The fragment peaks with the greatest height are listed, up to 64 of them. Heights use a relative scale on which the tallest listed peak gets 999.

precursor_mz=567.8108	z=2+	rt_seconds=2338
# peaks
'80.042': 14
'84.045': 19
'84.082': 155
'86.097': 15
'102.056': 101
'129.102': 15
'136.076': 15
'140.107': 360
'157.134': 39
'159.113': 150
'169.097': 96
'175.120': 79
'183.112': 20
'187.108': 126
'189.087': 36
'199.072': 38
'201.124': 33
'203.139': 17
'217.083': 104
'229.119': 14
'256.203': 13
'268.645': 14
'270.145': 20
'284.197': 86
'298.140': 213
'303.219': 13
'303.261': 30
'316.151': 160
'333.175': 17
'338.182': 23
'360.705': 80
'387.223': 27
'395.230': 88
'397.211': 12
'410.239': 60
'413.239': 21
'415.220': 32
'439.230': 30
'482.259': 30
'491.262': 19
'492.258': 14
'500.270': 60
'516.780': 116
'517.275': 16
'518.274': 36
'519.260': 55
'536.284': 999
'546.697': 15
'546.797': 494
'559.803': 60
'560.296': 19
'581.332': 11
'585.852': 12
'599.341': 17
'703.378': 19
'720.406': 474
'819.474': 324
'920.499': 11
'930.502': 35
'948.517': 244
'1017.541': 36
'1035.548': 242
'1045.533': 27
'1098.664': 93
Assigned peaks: 536.284 is y4 | 720.406 is y5 | 819.474 is y6 | 948.517 is y7 | 1035.548 is y8 | 298.140 is b3-18 | 316.151 is b3 | 159.113 is a2 | 187.108 is b2 | 217.083 is internal SE | 102.056 is immonium E | 169.097 is b2-18 | 395.230 is internal EVK[Propionyl]-18 | 284.197 is internal VK[Propionyl] | 360.705 is y5(2+) | 175.120 is y1 | 410.239 is y6(2+) | 500.270 is internal SEVK[Propionyl] | 519.260 is y4-17 | 199.072 is internal SE-18 | 1017.541 is y8-18 | 189.087 is internal SE-28 | 518.274 is y8(2+) | 930.502 is y7-18 | 201.124 is internal EV-28 | 415.220 is b4 | 439.230 is y3 | 387.223 is a4 | 338.182 is y2 | 413.239 is internal EVK[Propionyl] | 84.045 is immonium E-18 | 703.378 is y5-17 | 599.341 is b5 | 136.076 is immonium Y | 268.645 is y4(2+) | 229.119 is internal EV | 256.203 is internal VK[Propionyl]-28 | 397.211 is b4-18 | 581.332 is b5-18
Match: VSEVK[Propionyl]PTYR (confidence 90%)
Chemical formula: C51H83N13O16
Explained intensity: 72%
Cleavages seen: 8 of 8
Observed mass: 1133.607 Da
Residues whose order the peaks leave open: none

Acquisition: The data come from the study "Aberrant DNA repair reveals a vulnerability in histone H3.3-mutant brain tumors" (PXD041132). The sample comes from Homo sapiens. Recorded for this sample: strain: U2OS; material: cells (histone gel bands from total extract). Protein cleavage by trypsin. MS2 spectra: HCD, acquired on Q Exactive HF.